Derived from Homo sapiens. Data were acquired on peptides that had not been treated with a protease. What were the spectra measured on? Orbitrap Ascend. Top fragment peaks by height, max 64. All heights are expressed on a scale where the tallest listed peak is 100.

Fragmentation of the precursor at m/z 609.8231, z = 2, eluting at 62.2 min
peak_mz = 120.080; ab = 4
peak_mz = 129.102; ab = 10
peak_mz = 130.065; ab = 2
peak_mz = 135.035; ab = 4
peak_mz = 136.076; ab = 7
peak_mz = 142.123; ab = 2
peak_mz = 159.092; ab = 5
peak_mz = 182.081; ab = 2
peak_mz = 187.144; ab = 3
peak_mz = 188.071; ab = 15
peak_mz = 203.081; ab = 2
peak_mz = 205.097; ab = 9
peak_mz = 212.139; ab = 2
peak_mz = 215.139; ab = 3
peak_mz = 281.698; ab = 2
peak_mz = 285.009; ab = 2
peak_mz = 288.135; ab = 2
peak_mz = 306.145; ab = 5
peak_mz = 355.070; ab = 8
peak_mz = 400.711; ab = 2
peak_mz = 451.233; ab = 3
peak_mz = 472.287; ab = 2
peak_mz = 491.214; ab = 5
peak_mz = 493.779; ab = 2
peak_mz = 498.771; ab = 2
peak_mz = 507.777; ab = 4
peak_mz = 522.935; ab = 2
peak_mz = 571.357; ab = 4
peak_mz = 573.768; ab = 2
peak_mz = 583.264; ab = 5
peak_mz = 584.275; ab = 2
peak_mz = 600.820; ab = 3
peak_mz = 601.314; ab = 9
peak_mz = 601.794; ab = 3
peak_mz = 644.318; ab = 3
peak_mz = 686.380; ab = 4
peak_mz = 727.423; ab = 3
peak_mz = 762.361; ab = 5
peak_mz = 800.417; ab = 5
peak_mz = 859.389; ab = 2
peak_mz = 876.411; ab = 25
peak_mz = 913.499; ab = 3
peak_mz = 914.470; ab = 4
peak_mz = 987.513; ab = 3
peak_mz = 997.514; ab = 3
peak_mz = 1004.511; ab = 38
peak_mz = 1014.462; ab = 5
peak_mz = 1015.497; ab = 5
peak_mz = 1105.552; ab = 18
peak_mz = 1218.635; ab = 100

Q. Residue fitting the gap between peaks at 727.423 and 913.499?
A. It works out to 186.076, which fits tryptophan (W) (residue mass 186.079).

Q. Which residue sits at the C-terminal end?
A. Tryptophan, written W.

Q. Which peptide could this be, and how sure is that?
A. LTKNNRWTW - 99%

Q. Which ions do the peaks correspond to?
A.
- W immonium, 159.092
- a2, 187.144
- y1, 205.097
- b2, 215.139
- y2-18, 288.135
- y2, 306.145
- b8-18^2, 498.771
- b8^2, 507.777
- precursor-18^2, 600.820
- precursor-17^2, 601.314
- b6, 727.423
- y5, 762.361
- y6-17, 859.389
- y6, 876.411
- b7, 913.499
- b8-17, 997.514
- y7, 1004.511
- y8, 1105.552
- precursor, 1218.635
Probably co-isolated: RTTLVDNNTW/2 at m/z 610.31, with b4 472.287, b5 571.357, b6 686.380, b8 914.470